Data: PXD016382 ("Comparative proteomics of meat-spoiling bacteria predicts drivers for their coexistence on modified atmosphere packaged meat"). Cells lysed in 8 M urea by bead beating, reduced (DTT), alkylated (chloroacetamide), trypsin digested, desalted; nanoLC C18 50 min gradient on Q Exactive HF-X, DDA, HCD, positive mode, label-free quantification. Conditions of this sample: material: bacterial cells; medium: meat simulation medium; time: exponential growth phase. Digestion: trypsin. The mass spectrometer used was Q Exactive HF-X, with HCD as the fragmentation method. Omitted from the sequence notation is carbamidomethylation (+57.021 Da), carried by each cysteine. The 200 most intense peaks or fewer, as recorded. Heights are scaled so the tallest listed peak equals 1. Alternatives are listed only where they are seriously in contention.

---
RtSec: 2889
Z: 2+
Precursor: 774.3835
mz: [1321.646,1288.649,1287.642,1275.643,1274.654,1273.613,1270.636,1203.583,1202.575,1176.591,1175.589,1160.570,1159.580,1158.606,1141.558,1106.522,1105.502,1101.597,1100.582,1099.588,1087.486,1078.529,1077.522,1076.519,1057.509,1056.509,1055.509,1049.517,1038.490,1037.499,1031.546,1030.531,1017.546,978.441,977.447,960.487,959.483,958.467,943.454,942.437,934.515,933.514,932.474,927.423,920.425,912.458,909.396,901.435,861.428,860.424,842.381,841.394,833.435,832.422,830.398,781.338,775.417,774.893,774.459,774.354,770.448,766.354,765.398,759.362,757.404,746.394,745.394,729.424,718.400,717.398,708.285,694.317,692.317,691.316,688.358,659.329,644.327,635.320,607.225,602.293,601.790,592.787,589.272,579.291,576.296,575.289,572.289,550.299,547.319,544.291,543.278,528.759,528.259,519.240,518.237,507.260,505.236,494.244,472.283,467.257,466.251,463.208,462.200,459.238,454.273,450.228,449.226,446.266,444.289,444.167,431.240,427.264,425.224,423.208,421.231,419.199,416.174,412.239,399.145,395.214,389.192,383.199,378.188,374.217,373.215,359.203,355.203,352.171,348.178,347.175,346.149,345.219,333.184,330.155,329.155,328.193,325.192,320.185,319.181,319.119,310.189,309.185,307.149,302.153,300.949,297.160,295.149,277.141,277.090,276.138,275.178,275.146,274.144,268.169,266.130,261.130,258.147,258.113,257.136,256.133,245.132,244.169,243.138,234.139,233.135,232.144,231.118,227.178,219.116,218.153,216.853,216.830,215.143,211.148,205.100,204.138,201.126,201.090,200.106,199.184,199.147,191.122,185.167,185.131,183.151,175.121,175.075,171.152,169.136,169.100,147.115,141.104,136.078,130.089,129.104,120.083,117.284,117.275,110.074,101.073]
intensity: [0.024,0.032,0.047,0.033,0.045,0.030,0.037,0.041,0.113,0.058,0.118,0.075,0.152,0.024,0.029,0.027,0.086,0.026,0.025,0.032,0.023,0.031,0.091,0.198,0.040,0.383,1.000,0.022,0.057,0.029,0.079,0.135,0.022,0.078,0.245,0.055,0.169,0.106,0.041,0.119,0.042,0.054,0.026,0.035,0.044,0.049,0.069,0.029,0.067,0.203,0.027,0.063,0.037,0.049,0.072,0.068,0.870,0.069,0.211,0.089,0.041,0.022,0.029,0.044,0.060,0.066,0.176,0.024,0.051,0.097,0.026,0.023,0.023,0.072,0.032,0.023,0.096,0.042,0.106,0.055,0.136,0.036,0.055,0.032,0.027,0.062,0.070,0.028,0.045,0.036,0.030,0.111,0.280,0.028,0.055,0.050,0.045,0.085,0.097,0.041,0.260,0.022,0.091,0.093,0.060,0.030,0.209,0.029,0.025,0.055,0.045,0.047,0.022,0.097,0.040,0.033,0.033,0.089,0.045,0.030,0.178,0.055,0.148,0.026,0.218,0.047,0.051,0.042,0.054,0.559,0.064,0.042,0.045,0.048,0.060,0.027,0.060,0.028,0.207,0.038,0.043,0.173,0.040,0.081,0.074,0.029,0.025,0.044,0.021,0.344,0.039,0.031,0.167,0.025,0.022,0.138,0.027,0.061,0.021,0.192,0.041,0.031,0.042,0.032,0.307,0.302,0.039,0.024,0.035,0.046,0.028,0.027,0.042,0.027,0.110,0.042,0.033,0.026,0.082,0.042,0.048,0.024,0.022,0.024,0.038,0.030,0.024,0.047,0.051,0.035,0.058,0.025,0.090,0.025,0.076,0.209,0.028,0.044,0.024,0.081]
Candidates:
- M[Oxidation]LQEAVDGLIDN[Deamidated]GR [0.99]
Molecular formula: C63H106N18O25S | Calculated mass: 1546.7297 Da | Mass error: +14.7 ppm | Intensity explained: 21% | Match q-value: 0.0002 | Protein: DNA-directed RNA polymerase subunit beta' (rpoC, P77839) | Position in protein: 287-300 | Protein's organism: Brochothrix thermosphacta | Measured neutral mass: 1546.752 Da
Fragment annotation:
immonium Q	101.073
y1+	175.121
y2+	232.144
a2+	233.135
a2+ 13C	234.139
b2+	261.130
b3-CH4SO+	325.192
y3+	347.175
y3+ 13C	348.178
b3+	389.192
y4+	462.200
y10-NH3++	507.260
b4+	518.237
b4+ 13C	519.240
y5+	575.289
y5+ 13C	576.296
b5+	589.272
y12-H2O++	635.320
y12++	644.327
y7+	745.394
y7+ 13C	746.394
b8-H2O+	842.381
y8+	860.424
y8+ 13C	861.428
y9+	959.483
y9+ 13C	960.487
y10+	1030.531
y11-H2O+	1141.558
y11+	1159.580
y12+	1287.642
y12+ 13C	1288.649